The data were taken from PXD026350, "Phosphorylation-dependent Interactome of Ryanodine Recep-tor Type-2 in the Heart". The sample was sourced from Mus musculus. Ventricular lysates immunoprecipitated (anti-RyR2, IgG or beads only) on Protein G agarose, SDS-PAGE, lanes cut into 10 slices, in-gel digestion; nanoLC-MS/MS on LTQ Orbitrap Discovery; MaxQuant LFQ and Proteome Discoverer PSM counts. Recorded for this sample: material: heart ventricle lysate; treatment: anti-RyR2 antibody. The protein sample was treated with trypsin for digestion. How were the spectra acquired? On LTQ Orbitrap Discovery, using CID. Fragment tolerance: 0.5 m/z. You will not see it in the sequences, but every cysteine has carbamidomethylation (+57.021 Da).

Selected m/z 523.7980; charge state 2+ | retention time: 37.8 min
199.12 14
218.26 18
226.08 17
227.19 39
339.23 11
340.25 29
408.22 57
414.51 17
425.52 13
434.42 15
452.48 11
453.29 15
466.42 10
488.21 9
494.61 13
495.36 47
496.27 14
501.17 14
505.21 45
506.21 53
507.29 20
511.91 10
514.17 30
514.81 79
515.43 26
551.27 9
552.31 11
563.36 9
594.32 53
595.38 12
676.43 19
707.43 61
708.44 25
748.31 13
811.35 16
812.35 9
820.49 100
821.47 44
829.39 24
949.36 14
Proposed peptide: PQLLVYDAK
Estimated confidence: very high, 99%
PTMs: none | Elemental formula: C49H79N11O14 | Calculated monoisotopic mass: 1045.5808 Da | Precursor mass error: +0.6 ppm | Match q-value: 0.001 | Source protein: Ig kappa chain V-V region MOPC 149 (P01636) | Protein positions: 44-52 | Order not shown by the fragments: P1-Q2, L4-V5, Y6-D7, A8-K9
Annotated peaks: 218.26: y2; 226.08: b2; 339.23: b3; 466.42: y8-H2O++; 496.27: y4; 514.81: precursor-H2O++; 551.27: b5; 708.44: y6; 811.35: b7-H2O; 812.35: b7-H2O iso1; 821.47: y7; 829.39: b7